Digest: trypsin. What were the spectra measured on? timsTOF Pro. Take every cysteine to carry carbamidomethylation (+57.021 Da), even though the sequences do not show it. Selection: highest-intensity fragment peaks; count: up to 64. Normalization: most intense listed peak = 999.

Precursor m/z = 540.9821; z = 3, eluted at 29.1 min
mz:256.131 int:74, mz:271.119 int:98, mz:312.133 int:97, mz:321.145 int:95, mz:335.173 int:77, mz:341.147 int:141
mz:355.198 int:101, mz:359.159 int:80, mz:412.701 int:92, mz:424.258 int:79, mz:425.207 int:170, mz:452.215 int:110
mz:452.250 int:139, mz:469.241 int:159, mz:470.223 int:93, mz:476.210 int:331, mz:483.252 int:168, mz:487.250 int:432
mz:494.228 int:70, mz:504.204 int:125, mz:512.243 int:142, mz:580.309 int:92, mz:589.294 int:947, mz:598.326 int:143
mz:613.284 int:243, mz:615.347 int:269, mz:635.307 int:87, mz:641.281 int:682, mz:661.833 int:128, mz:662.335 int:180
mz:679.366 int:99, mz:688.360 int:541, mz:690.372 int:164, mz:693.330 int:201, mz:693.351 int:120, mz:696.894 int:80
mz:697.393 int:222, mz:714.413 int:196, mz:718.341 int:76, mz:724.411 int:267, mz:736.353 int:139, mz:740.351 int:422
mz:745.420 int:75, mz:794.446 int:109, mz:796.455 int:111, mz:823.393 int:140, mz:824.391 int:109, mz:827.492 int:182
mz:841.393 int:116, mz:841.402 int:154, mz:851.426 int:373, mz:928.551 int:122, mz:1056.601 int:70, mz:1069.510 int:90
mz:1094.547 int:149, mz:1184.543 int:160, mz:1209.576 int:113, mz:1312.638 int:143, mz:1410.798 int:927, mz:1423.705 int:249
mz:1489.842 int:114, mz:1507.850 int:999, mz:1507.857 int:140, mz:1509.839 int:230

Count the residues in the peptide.
Its length is 15 residues.

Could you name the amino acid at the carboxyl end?
That is lysine (K).

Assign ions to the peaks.
256.131  int. PGT
341.147  int. PEN
355.198  int. KPE
452.250  int. PPGTV
469.241  y4-H2O
470.223  y4-NH3
487.250  y4
580.309  int. PPGTVQ
598.326  y5-NH3
615.347  y5
696.894  y13-H2O 2+
697.393  y6-NH3
714.413  y6
745.420  y14-H2O 2+
794.446  b8
827.492  y7
928.551  y8
1056.601  y9
1410.798  y13
1489.842  y14-H2O
1507.850  y14

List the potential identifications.
1. LPPGTVQTLVKPENK, probability 99%
Further peaks fit a co-eluting peptide: MRHSEVTLDDKYVLEDGR, 4+, precursor 541.52. Ions: b3 425.207, y4 476.210, b4 512.243, y5 589.294, b5 641.281, y6 688.360, b6 740.351, b7 841.402, y7 851.426, b9 1069.510, y9 1094.547, b10 1184.543, y10 1209.576, b11 1312.638, y12 1423.705